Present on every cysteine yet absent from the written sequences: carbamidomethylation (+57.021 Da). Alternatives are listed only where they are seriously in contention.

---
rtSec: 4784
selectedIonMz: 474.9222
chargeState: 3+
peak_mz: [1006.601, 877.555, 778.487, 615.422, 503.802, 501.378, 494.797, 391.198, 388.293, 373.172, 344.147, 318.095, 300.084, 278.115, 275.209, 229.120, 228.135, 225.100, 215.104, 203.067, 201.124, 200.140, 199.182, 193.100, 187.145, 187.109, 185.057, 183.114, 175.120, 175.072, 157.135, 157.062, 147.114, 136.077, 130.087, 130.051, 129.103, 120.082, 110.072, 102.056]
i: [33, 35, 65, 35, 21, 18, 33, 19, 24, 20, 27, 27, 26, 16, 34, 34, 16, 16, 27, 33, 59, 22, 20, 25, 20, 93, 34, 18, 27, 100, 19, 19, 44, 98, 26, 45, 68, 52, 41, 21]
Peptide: DSDVEVYNIIKK (0.99)
Modified residues: none
Calculated mass: 1421.7402 Da
Matched intensity: 77%
Measured neutral mass: 1421.745 Da
Order taken from the database: D1-S2
Assigned peaks: 147.114 -> y1; 275.209 -> y2; 388.293 -> y3; 501.378 -> y4; 615.422 -> y5; 778.487 -> y6; 877.555 -> y7; 1006.601 -> y8; 503.802 -> y8(2+); 203.067 -> b2; 318.095 -> b3; 129.103 -> y1-18; 130.087 -> y1-17; 494.797 -> y8-18(2+); 185.057 -> b2-18; 300.084 -> b3-18; 175.072 -> a2; 187.109 -> internal-DV-28; 200.140 -> internal-NI-28; 201.124 -> internal-VE-28; 215.104 -> internal-DV; 228.135 -> internal-NI; 229.120 -> internal-VE; 278.115 -> internal-YN; 344.147 -> internal-DVE; 391.198 -> internal-YNI; 102.056 -> imm E; 136.077 -> imm Y

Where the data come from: Biological source: Homo sapiens. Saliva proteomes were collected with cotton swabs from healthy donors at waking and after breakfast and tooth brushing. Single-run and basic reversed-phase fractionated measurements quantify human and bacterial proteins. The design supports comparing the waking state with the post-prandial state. Protease for the digest: trypsin. The data were collected using HCD fragmentation.